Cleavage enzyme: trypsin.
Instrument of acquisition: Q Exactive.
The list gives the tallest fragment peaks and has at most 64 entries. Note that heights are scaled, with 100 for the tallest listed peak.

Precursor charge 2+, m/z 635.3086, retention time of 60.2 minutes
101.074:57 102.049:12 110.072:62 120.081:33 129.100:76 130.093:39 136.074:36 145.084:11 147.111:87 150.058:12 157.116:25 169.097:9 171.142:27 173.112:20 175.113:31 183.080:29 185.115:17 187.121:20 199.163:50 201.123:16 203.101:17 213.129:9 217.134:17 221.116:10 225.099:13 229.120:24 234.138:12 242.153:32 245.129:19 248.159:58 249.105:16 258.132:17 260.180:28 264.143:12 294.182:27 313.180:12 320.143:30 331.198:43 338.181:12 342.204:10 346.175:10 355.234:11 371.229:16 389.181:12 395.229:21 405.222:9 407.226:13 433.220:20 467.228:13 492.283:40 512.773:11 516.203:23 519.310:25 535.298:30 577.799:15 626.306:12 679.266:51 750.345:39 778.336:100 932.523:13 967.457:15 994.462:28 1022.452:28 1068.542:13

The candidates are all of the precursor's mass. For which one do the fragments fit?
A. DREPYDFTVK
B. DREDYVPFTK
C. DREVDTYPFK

B

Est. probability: 99%
Peak identities:
m/z 120.081: Imm-F
m/z 136.074: Imm-Y
m/z 147.111: y1
m/z 248.159: y2
m/z 346.175: int(PFT)
m/z 395.229: y3
m/z 492.283: y4
m/z 516.203: b4
m/z 577.799: y9++
m/z 626.306: precursor-H2O++
m/z 679.266: b5
m/z 750.345: a6
m/z 778.336: b6
m/z 994.462: a8
m/z 1022.452: b8